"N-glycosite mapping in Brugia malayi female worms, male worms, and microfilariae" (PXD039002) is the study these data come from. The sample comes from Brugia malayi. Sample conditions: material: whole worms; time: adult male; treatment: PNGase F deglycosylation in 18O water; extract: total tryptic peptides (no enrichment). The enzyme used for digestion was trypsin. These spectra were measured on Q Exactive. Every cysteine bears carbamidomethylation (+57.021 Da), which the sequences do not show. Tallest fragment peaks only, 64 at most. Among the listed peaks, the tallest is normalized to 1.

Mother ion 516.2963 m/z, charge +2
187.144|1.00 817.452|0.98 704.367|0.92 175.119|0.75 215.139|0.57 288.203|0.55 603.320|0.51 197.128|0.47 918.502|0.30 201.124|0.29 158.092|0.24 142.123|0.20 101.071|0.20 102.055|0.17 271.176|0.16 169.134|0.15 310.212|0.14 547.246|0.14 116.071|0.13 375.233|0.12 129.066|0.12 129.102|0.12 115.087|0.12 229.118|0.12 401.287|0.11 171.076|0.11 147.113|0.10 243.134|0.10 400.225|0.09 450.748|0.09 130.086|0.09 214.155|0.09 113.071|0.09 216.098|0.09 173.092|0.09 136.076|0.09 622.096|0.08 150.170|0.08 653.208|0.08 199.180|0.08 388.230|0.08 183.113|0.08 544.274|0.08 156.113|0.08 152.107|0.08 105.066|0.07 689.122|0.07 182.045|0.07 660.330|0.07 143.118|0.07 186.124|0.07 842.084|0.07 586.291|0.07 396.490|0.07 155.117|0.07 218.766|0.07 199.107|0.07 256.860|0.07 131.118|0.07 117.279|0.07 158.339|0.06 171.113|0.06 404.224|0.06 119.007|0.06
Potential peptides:
* ITLTSQNVR 0.99
Mods: none
Chemical formula: C43H78N14O15
Monoisotopic mass: 1030.5771 Da
Matched intensity: 56%
From protein: Small ribosomal subunit protein uS10 (bma-rps-20, A0A0K0JRG3)
Observed mass: 1030.578 Da
Order not shown by the fragments: S5-Q6, N7-V8
Fragment annotation: 187.144 -> a2; 817.452 -> y7; 704.367 -> y6; 175.119 -> y1; 215.139 -> b2; 603.320 -> y5; 197.128 -> b2-H2O; 918.502 -> y8; 158.092 -> y1-NH3; 101.071 -> Imm-Q; 310.212 -> b3-H2O; 400.225 -> y7-H2O^2; 450.748 -> y8-H2O^2; 216.098 -> internal SQ; 388.230 -> y3; 586.291 -> y5-NH3